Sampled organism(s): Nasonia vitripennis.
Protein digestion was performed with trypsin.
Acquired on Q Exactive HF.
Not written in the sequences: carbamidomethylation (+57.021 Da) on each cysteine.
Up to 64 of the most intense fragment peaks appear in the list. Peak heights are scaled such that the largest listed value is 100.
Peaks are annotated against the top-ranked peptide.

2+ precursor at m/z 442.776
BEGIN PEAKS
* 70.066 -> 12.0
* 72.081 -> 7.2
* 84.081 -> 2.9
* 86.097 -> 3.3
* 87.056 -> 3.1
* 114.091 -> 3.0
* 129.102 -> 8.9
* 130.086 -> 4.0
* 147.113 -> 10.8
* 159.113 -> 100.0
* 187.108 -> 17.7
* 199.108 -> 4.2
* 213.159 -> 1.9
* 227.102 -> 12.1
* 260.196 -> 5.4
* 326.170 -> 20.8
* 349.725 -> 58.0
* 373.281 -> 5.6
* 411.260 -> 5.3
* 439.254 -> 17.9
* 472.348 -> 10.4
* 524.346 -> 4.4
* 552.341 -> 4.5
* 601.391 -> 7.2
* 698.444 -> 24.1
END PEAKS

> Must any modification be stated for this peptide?
Negative.

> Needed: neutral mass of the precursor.
Taking the proton mass 1.00728 off the m/z and then multiplying by 2 gives 883.537 Da.

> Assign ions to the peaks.
147.113  y1
260.196  y2
373.281  y3
472.348  y4
601.391  y5
698.444  y6
349.725  y6^2
187.108  b2
129.102  y1-18
130.086  y1-17
159.113  a2
199.108  internal PE-28
213.159  internal VI
227.102  internal PE
326.170  internal VPE
439.254  internal PEVI
552.341  internal PEVIL
70.066  immonium P
72.081  immonium V
84.081  immonium K-17
86.097  immonium L/I

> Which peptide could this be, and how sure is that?
SVPEVILK, probability 0.99

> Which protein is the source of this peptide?
Lipocalin/cytosolic fatty-acid binding domain-containing protein (A0A7M6UFL2), residues 294 to 301 (not unique: other genes encoding it, 1).

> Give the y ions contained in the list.
y1, y2, y3, y4, y5 and y6.

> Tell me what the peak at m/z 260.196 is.
Peak m/z 260.196 -> y2: the last 2 residues (LK), charge 1+.

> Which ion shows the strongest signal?
The ion a2 accounts for m/z 159.113: the first 2 residues (SV), charge 1+, minus CO.